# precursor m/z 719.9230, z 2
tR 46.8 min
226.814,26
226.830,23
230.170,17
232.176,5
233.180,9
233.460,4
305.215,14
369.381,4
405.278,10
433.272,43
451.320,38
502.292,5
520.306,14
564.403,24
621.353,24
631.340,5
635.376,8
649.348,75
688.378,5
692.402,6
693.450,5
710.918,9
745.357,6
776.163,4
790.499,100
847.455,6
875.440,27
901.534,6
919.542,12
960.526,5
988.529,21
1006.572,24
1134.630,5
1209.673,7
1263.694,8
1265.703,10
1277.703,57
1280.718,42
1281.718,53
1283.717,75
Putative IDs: {"[+304.2071]-QSEPELK[+304.2071]": "high"}
Formula: C51[13C]14H109N11[15N]4O20; Matched intensity: 55%; Cleavages seen: 6 of 6; Peptide ends: one end was not made by the enzyme
Assigned peaks: y1 (451.320); y2 (564.403); y3 (693.450); y4 (790.499); y5 (919.542); y6 (1006.572); b1 (433.272); b2 (520.306); b3 (649.348); b5 (875.440); b6 (988.529); y5-H2O (901.534); b2-H2O (502.292); b3-H2O (631.340); a1 (405.278); a3 (621.353); a6 (960.526); precursor-H2O(2+) (710.918); intact tag (305.215)

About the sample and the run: Proteolysis: trypsin. Analysis was carried out on Orbitrap Fusion Lumos.